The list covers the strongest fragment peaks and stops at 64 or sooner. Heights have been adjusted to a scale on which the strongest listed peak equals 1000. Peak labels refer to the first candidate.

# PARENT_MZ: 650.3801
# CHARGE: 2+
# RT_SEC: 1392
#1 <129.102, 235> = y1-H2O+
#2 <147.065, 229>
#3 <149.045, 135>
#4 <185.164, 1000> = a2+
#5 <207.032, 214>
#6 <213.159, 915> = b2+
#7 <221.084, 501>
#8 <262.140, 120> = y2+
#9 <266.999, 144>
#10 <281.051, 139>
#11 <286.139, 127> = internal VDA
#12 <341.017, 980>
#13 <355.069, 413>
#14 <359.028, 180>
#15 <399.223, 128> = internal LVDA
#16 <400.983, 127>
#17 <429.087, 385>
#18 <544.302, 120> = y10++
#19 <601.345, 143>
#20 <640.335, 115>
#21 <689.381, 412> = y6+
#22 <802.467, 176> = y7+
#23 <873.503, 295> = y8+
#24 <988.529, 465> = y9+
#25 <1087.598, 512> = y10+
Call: VLVDALGLKEDK [firm]
Modifications: none | Calculated mass: 1298.7446 Da | Error: +0.8 ppm | Share of listed intensity explained: 55% | Backbone bonds with an ion: 6 of 11 | Neutral mass: 1298.746 Da

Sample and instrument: Sample details: material: biological traces on historical clothing; extract: SDS-PAGE single band, trypsin digest. The peptides come from proteins digested with trypsin. The peptides were measured on Orbitrap Astral.